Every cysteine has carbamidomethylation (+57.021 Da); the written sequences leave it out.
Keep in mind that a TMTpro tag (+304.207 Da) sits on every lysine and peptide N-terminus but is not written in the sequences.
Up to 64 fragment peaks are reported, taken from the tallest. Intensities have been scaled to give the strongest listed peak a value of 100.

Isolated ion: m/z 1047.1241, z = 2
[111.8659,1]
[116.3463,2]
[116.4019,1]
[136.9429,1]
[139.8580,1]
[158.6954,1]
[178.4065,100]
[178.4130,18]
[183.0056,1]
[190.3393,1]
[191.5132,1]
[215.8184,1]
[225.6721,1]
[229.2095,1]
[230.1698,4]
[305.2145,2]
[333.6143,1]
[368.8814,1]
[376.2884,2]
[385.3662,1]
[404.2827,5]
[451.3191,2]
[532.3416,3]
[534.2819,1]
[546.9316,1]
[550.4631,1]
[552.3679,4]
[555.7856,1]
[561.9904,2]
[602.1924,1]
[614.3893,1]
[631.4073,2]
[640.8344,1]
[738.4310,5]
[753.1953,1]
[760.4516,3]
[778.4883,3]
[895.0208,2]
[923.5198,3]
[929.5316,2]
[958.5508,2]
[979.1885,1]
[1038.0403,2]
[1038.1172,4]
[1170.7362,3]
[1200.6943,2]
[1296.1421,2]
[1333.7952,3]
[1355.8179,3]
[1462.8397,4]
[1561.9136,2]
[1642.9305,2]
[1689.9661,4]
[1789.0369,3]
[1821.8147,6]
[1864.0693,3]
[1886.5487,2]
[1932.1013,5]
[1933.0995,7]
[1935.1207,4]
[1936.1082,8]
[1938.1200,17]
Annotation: 404.2827 b1; 738.4310 y4; 1038.1172 precursor-18^2; 552.3679 y2; 1462.8397 y7; 1689.9661 y9; 760.4516 b4; 532.3416 b2; 923.5198 b5; 1333.7952 y6; 1355.8179 b6; 1170.7362 y5; 451.3191 y1; 631.4073 b3; 376.2884 a1; 305.2145 intact tag; 1561.9136 y8; 1642.9305 b9; 614.3893 b3-17
Best match: VQVEYKGETK
P(correct): 99%
Not ruled out: nothing close
Modified residues: only the fixed ones
Formula: C76[13C]21H160N16[15N]6O27
Calculated mass: 2092.2350 Da
Mass error: -0.6 ppm
Order taken from the database: G7-E8

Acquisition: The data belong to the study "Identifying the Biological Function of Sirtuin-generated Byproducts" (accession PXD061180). The origin of the sample is Homo sapiens. Proteolysis: trypsin. Instrument: Orbitrap Fusion Lumos (fragmentation by HCD).